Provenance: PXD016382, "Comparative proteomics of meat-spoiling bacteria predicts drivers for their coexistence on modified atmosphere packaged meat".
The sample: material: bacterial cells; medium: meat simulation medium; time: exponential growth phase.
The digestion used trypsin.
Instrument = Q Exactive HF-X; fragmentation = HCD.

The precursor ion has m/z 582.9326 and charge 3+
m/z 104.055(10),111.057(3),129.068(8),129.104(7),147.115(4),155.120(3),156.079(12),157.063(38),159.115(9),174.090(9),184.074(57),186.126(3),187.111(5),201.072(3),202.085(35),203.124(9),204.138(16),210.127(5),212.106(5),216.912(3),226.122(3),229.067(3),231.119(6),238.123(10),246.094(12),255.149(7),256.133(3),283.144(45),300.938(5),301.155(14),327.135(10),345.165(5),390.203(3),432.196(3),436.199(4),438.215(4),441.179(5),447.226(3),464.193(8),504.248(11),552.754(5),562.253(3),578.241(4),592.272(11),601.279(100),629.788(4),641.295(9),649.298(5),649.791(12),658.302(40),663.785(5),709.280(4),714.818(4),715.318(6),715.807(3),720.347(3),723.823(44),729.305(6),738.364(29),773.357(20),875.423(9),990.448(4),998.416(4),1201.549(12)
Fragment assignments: 104.055 imm. M; 129.104 y1-H2O; 147.115 y1; 174.090 a2; 184.074 b2-H2O; 186.126 y2-H2O; 187.111 y2-NH3; 202.085 b2; 203.124 int(VM-CO); 204.138 y2; 212.106 int(NP); 231.119 int(VM); 246.094 int(MN); 283.144 b3-H2O; 301.155 b3; 327.135 int(PND); 345.165 int(VMN); 390.203 y4; 432.196 b4; 438.215 y9^2; 441.179 int(NPND); 447.226 y5; 464.193 int(PNDH); 504.248 y6; 552.754 y11^2; 592.272 y12-H2O^2; 601.279 y12^2; 649.298 y13-H2O^2; 649.791 y13-NH3^2; 658.302 y13^2; 714.818 y14-H2O^2; 715.318 y14-H2O^2 M+1; 720.347 y8-H2O; 723.823 y14^2; 738.364 y8; 773.357 y15^2; 875.423 y9; 990.448 y10; 1201.549 y12
Best hit: [Carbamidomethyl]-GSVMNPNDHPHGGGEGK (likely)
Neutral mass: 1745.776 Da